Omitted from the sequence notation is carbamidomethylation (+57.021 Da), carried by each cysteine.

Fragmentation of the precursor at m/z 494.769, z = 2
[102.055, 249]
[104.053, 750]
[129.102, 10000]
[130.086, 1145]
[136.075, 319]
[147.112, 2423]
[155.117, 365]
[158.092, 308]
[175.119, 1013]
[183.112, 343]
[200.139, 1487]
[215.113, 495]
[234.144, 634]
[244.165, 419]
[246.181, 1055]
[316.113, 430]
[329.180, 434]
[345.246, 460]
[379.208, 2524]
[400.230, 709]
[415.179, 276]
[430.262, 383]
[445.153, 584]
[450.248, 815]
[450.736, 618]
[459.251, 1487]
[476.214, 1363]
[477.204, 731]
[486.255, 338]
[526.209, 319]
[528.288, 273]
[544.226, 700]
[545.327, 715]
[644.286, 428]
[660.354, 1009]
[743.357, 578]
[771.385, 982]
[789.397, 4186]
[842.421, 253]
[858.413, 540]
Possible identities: {"AKEDAEVVK": 0.99}
Modified residues: none
Elemental formula: C42H73N11O16
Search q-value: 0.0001
Neutral mass: 987.523 Da
Order not shown by the fragments: A5-E6
Fragment assignments:
102.055  immonium E
129.102  y1-H2O
130.086  y1-NH3
147.112  y1
183.112  b2-NH3
200.139  b2
246.181  y2
316.113  internal EDA
329.180  b3
345.246  y3
415.179  internal DAEV
445.153  internal EDAE
450.248  y8-H2O^2
450.736  y8-NH3^2
459.251  y8^2
486.255  precursor-NH3^2
545.327  y5
644.286  b6
660.354  y6
743.357  b7
771.385  y7-H2O
789.397  y7
842.421  b8

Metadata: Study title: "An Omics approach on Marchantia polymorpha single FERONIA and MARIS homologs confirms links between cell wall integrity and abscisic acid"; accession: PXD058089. Taxonomy: Marchantia polymorpha. Conditions of this sample: run type: fraction series; material: thallus with rhizoids; pooled conditions: Tak-1, Tak-2, Mpfer-1, Mpmri-1; extract: strong cation exchange fractionation; fraction: SCX fraction 5. The protein sample was treated with trypsin for digestion. Spectra from Q Exactive Plus, fragmentation method HCD.